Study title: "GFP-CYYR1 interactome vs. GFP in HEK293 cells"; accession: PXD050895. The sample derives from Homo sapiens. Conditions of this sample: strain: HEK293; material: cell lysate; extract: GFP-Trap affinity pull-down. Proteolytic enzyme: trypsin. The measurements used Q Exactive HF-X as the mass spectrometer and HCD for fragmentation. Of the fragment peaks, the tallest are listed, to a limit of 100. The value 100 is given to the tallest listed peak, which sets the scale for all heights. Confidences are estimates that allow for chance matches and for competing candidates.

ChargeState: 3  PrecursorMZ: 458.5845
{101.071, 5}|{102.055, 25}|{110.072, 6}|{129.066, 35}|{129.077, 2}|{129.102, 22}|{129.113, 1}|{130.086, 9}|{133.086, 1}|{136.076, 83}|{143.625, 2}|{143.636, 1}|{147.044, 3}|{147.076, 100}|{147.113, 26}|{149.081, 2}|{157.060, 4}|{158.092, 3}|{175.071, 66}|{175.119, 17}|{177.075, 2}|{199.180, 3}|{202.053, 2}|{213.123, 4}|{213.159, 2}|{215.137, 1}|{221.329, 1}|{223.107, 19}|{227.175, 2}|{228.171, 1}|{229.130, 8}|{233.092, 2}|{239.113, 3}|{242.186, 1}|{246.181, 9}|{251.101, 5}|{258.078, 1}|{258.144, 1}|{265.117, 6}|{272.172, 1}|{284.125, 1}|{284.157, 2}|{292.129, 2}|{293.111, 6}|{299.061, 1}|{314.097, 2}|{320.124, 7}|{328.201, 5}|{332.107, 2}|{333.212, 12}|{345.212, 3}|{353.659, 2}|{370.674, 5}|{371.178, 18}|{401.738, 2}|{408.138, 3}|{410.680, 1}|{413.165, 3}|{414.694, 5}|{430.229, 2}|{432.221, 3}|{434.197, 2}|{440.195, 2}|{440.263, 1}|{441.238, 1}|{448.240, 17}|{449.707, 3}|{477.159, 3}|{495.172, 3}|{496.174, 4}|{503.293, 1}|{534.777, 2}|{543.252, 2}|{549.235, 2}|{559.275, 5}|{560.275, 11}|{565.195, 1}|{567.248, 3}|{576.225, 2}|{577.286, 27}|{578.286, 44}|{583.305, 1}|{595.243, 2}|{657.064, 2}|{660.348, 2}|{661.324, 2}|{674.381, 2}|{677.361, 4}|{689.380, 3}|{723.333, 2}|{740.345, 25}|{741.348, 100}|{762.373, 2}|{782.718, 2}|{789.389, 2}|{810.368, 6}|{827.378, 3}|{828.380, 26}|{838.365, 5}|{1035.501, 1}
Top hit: LKEIQTTQQER (90%)
PTMs: none; Calculated mass: 1372.7310 Da; Precursor mass error: +0.5 ppm; Share of listed intensity explained: 8%; Bonds covered: 6 of 10; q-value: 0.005; Observed mass: 1372.732 Da; Order not shown by the fragments: L1-K2, E3-Q5, Q9-E10
Ion assignments: 101.071 -> imm Q; 102.055 -> imm E; 129.113 -> imm R; 158.092 -> y1-NH3; 175.119 -> y1; 242.186 -> b2; 432.221 -> y3; 543.252 -> y4-NH3; 560.275 -> y4; 661.324 -> y5; 762.373 -> y6